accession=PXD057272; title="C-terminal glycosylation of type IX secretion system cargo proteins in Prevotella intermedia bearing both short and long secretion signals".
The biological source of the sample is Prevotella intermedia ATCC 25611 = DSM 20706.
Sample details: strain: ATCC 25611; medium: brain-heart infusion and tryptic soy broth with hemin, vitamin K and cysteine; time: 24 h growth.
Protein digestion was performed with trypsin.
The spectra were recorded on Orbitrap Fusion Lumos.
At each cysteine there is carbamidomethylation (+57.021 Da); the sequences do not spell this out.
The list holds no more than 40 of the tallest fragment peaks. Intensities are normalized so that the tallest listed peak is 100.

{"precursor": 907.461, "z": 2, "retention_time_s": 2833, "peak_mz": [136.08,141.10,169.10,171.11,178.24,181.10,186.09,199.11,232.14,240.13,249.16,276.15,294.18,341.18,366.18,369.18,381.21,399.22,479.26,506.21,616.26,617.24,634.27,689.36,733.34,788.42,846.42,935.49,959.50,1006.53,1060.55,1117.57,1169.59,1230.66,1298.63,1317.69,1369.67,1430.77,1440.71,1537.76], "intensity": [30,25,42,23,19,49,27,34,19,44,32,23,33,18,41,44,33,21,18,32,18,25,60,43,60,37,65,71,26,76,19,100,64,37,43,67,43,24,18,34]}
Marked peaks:
mz,ion
232.14,y2
689.36,y6
788.42,y7
935.49,y8
1006.53,y9
1169.59,y10
1298.63,y11
1369.67,y12
1440.71,y13
1537.76,y14
249.16,a2
240.13,internal PAA
369.18,internal PAAE
136.08,immonium Y
Possible identities:
#1 YLPAAEYAFVTQVEGR - 0.99
Calculated monoisotopic mass: 1812.9046 Da
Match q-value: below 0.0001
Observed mass: 1812.907 Da
Residues the ladder does not order: Y1-L2, T11-E14, G15-R16